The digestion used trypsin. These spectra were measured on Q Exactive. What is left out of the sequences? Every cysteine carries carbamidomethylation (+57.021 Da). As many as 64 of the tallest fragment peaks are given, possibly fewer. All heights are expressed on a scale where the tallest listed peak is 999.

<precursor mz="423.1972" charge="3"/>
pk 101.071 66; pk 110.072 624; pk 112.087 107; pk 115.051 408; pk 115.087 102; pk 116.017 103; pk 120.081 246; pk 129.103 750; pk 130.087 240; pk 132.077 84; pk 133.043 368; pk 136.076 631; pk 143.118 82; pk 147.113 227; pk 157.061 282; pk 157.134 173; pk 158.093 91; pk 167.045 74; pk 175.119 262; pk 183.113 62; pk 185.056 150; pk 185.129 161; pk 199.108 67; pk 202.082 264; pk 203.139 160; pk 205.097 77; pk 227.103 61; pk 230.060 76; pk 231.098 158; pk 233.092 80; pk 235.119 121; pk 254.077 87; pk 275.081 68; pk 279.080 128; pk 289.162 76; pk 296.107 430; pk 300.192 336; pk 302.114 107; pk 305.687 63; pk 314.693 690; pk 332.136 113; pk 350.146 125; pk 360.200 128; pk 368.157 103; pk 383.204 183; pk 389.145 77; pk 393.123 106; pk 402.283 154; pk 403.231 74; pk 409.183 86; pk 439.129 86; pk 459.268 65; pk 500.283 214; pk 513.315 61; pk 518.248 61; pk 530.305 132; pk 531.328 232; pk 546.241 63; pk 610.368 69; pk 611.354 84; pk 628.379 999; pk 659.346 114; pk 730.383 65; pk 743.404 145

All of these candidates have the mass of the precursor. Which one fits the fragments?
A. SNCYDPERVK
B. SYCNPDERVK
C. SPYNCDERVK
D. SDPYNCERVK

A - SNCYDPERVK. Matched b and y ion counts: 7 for A, 4 for B, 3 for C and 3 for D.

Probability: 99%
Marked peaks: R-NH3 immonium (112.087), y(1)-H2O (129.103), y(1)-NH3 (130.087), C(cam) immonium (133.043), Y immonium (136.076), y(1) (147.113), b(2)-NH3 (185.056), b(2) (202.082), y(5)-H2O^2+ (305.687), y(5)^2+ (314.693), internal PER (383.204), y(3) (402.283), internal CYD (439.129), y(4)-H2O (513.315), y(4) (531.328), y(5)-H2O (610.368), y(5)-NH3 (611.354), y(5) (628.379), y(6) (743.404)